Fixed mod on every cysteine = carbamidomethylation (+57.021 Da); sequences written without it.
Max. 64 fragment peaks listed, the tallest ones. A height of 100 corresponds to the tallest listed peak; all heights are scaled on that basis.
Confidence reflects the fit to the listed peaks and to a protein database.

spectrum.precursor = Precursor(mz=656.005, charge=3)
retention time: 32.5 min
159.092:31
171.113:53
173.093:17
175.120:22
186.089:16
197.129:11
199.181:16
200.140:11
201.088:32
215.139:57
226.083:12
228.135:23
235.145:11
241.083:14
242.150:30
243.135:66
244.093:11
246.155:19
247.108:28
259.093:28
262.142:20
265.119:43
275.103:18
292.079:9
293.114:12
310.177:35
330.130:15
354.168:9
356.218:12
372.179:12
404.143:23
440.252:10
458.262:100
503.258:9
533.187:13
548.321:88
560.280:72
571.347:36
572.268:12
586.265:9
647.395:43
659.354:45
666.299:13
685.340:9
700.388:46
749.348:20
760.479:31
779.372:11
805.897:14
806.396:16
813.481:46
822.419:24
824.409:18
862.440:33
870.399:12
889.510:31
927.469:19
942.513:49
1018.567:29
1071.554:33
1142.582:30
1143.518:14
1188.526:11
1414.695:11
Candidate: IELISERPNDNIFDYK
Estimated probability: 0.90
Modified residues: none
Molecular formula: C88H136N22O29
Theoretical neutral mass: 1964.9844 Da
Explained intensity: 16%
Cleavages seen: 5 of 15
Measured neutral mass: 1964.993 Da
What each peak is:
310.177 y2
572.268 y4
749.348 y12++
805.897 y13++
862.440 y14++
243.135 b2
356.218 b3
215.139 a2
806.396 y13++ isotope

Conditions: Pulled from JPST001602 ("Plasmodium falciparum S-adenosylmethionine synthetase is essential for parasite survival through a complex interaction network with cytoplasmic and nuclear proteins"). Proteolysis: trypsin. Peptide fragmentation: HCD.